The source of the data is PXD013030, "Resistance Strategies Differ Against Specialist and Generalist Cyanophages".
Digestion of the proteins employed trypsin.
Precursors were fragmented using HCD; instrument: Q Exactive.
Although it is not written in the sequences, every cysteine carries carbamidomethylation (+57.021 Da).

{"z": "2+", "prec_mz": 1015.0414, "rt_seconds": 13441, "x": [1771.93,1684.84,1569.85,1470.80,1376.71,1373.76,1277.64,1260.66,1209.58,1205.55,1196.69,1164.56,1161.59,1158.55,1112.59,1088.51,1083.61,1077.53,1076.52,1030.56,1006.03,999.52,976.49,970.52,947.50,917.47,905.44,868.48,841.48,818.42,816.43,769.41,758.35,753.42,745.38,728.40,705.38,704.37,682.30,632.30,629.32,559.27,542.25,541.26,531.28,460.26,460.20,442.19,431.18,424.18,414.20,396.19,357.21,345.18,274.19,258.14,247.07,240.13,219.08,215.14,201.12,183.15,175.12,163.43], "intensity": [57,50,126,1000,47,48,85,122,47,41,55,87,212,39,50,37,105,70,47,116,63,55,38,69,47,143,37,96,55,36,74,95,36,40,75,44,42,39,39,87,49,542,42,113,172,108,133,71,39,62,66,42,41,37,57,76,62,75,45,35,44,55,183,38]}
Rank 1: KESDVPIVMLTALGDVADR, 0.99
Mods: none
Calculated monoisotopic mass: 2028.0561 Da
Error: +6.0 ppm
Order not shown by the fragments: K1-E2, G14-D15, V16-D18
Explained peaks: y1+ at 175.12, internal-LT at 215.14, b2-H2O+ at 240.13, b2+ at 258.14, b3+ at 345.18, internal-ESDV at 431.18, b4-H2O+ at 442.19, b4+ at 460.20, y4+ at 460.26, a5+ at 531.28, b5-H2O+ at 541.26, b5-NH3+ at 542.25, b5+ at 559.27, y6+ at 632.30, y7+ at 745.38, b7+ at 769.41, y8+ at 816.43, b8+ at 868.48, y9+ at 917.47, b9+ at 999.52, p-H2O++ at 1006.03, y10+ at 1030.56, b10+ at 1112.59, y11+ at 1161.59, y12+ at 1260.66, y13+ at 1373.76, y14+ at 1470.80, y15+ at 1569.85, y17+ at 1771.93